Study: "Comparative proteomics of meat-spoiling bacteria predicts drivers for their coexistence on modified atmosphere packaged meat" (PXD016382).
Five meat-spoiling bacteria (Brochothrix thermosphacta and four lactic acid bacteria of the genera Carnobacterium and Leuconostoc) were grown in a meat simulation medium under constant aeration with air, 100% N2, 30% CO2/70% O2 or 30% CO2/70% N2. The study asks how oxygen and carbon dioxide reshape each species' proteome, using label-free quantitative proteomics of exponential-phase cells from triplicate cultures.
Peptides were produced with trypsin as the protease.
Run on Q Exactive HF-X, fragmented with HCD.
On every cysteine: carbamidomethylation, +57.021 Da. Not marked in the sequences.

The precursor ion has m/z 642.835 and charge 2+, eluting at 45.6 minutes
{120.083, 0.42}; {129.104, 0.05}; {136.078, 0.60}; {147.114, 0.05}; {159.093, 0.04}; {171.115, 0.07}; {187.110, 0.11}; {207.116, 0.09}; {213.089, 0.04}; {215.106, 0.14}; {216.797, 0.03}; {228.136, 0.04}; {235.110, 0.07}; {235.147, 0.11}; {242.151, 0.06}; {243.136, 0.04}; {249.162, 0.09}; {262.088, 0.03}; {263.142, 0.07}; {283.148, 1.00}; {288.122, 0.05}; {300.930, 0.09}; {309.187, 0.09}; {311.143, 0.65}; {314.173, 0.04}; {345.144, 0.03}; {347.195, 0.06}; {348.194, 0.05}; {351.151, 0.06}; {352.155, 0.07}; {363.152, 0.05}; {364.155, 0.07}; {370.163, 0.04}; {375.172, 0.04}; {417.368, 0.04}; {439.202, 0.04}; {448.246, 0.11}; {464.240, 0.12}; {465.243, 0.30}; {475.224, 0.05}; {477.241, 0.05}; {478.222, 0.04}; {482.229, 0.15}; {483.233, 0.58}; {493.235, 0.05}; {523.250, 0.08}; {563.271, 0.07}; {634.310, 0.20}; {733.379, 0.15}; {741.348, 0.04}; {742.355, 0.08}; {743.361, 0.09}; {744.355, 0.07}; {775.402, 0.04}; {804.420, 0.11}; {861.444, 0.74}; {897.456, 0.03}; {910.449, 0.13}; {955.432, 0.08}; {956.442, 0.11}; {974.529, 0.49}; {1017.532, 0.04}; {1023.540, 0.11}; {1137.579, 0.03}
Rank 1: FYIGAVADTAEK
Match probability: 99%
Also possible: none
Modified residues: none
Calculated monoisotopic mass: 1283.6398 Da
Bonds covered: 10 of 11
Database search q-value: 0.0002
Observed mass: 1283.655 Da
Interpreted peaks: y(1)+ at 147.114; y(3)+ at 347.195; y(4)+ at 448.246; y(5)+ at 563.271; y(6)+ at 634.310; y(7)+ at 733.379; y(8)+ at 804.420; y(9)+ at 861.444; y(10)+ at 974.529; y(11)+ at 1137.579; b(2)+ at 311.143; y(1)-H2O+ at 129.104; a(2)+ at 283.148; int(IG) at 171.115; int(GAV) at 228.136; int(IGA) at 242.151; int(ADT) at 288.122; imm F at 120.083; imm Y at 136.078